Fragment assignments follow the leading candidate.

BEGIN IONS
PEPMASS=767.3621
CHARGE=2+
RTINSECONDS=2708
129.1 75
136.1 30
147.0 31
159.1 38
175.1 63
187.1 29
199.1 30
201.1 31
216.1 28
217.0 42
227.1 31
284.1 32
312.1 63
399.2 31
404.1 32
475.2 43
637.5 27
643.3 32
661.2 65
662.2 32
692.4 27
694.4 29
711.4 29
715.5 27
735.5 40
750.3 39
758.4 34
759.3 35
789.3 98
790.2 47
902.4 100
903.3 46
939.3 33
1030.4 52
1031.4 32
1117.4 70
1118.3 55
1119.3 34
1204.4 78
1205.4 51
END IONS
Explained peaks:
- y1 +R, 175.1
- y3 +ND, 404.1
- y4 +A, 475.2
- y5 +E[+57.0215], 661.2
- y6 +Q, 789.3
- y7 +L, 902.4
- y8 +Q, 1030.4
- y9 +S, 1117.4
- y10 +S, 1204.4
- b2 +DT, 217.0
- b2-H2O, 199.1
- b3-H2O, 312.1
- b4-H2O, 399.2
- precursor-H2O 2+, 758.4
- y5 isotope, 662.2
- y6 isotope, 790.2
- y7 isotope, 903.3
- y8 isotope, 1031.4
- y9 isotope, 1118.3
- y10 isotope, 1205.4
Interpretation: DTLSSQLQE[+57.0215]ANDR
Match confidence: good
Alternative assignments: n/a
Molecular formula: C60H100N20O27
Calculated monoisotopic mass: 1532.7067 Da
Precursor error: +1.9 ppm
Cleavages seen: 10 of 12
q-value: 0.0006
From protein: Uncharacterized protein (A0A913XQA7)
Location: 774-786

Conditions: Derived from Exaiptasia diaphana. Experimental condition: material: host tissue fraction (symbionts removed). The proteins had been digested by trypsin. The fragmentation method was HCD, and the measurements were made on Orbitrap Fusion Lumos. Fragments were measured at unit resolution, so match them within 0.5 m/z.